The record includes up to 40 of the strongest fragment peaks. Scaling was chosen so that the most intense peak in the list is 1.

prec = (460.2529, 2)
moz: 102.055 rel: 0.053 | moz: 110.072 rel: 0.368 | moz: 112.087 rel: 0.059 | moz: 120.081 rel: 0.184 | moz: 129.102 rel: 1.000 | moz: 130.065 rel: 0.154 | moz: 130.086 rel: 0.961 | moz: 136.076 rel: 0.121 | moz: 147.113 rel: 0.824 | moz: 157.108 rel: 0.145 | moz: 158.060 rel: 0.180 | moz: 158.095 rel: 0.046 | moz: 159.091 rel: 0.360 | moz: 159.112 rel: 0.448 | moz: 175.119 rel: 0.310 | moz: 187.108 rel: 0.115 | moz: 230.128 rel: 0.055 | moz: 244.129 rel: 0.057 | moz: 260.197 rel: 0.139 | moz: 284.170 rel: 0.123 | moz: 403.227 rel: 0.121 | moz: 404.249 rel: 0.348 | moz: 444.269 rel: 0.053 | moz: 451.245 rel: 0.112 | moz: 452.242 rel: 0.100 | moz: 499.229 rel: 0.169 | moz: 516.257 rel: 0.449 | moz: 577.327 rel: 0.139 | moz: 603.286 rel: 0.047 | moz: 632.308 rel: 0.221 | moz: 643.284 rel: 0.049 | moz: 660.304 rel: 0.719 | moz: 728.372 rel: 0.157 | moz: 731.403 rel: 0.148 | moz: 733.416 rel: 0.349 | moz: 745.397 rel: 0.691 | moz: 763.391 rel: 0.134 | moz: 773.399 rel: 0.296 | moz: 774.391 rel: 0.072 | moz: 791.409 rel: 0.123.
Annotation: 147.113 is y1, 260.197 is y2, 404.249 is y4, 763.391 is y7, 516.257 is b4, 603.286 is b5, 660.304 is b6, 773.399 is b7, 129.102 is y1-H2O, 130.086 is y1-NH3, 745.397 is y7-H2O, 499.229 is b4-NH3, 643.284 is b6-NH3, 451.245 is p-H2O 2+, 112.087 is imm(R-NH3), 120.081 is imm(F)
Peptide: RPFDSGLK
Posterior probability: 99%
PTMs: none
Formula: C41H66N12O12
Calculated mass: 918.4923 Da
Bonds covered: 5 of 7
Source protein: Isoform IIa of Prolyl 4-hydroxylase subunit alpha-2 (P4HA2, O15460-2)
Species: Homo sapiens
Order not fixed by the main ion series: P2-D4

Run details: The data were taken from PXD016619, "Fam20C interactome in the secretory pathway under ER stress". organism=Homo sapiens. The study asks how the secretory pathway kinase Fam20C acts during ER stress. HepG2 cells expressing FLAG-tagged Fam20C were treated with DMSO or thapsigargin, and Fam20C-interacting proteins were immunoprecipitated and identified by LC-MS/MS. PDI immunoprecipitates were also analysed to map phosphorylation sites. Sample conditions: strain: HepG2; material: cells; genotype: FLAG-tagged Fam20C overexpression; extract: anti-FLAG immunoprecipitation, in-gel digest. Proteolysis was carried out with trypsin. Fragmentation by HCD; spectra measured on Q Exactive.